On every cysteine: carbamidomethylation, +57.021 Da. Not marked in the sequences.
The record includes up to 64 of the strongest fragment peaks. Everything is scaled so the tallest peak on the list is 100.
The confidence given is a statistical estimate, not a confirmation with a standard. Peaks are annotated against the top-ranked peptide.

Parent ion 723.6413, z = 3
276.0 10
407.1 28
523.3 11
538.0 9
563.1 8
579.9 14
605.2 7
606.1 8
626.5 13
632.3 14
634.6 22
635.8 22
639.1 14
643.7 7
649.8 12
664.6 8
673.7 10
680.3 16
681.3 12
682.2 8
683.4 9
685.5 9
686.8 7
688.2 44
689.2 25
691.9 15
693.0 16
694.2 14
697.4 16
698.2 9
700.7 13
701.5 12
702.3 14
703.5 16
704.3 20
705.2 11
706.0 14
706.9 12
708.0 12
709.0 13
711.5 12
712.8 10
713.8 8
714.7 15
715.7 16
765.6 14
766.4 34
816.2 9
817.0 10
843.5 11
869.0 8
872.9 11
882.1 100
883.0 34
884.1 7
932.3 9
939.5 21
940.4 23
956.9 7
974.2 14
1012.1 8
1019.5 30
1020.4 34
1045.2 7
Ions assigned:
ion	m/z
y3 +DCL	407.1
y4 +M	538.0
y5 +T	639.1
b6	704.3
b8 +PM	932.3
b9 +I	1045.2
b9++	523.3
b10++ +I	579.9
b11++ +K	643.7
b14++ +EDT	816.2
b15++ +M	882.1
b16++ +D	939.5
b17++ +C	1019.5
b6 isotope	705.2
Suggested sequence: HGDYACPMIIKEDTMDCL
Certainty: high
Could also be: none found
Mods: only the fixed ones
Error: -1.2 ppm
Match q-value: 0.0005
Protein match: Outer dense fiber protein 3B (PMACD_LOCUS16251, A0A821Y6J0)
Observed mass: 2167.902 Da
Residues whose order the peaks leave open: H1-C6, P7-M8, E12-D13

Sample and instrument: Source species: Pieris rapae rapae. The sample: health: wild-caught adult male. Cleavage enzyme: trypsin. Fragmentation by CID; spectra measured on Orbitrap Fusion Lumos. Fragment tolerance: 0.5 m/z.